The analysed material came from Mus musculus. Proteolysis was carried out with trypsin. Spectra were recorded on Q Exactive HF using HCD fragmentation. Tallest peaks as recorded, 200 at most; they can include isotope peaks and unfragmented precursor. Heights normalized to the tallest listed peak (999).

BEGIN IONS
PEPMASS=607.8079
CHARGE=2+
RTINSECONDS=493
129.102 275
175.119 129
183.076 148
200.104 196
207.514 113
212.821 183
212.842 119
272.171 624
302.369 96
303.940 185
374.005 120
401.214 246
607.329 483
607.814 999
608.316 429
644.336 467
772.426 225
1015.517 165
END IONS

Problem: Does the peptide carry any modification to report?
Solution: No modification to report.

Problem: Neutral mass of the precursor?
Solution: It is 1213.601 Da, since (m/z − 1.00728) × 2 gives that value.

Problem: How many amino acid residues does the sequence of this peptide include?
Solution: 11 amino acid residues.

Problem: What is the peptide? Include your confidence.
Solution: AQNEKGVSEPR
Est. probability: 99%

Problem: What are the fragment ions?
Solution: 607.814 precursor 2+ | 272.171 y2 | 644.336 y6 | 608.316 precursor 2+ 13C | 401.214 y3 | 772.426 y7 | 200.104 b2 | 1015.517 y9 | 183.076 b2-NH3 | 175.119 y1

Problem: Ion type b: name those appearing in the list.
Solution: b2.

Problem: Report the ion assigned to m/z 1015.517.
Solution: m/z: 1015.517 | Ion: y9 | Description: the last 9 residues (NEKGVSEPR), charge 1+

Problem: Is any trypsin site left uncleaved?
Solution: Yes; the enzyme missed 1, after K5.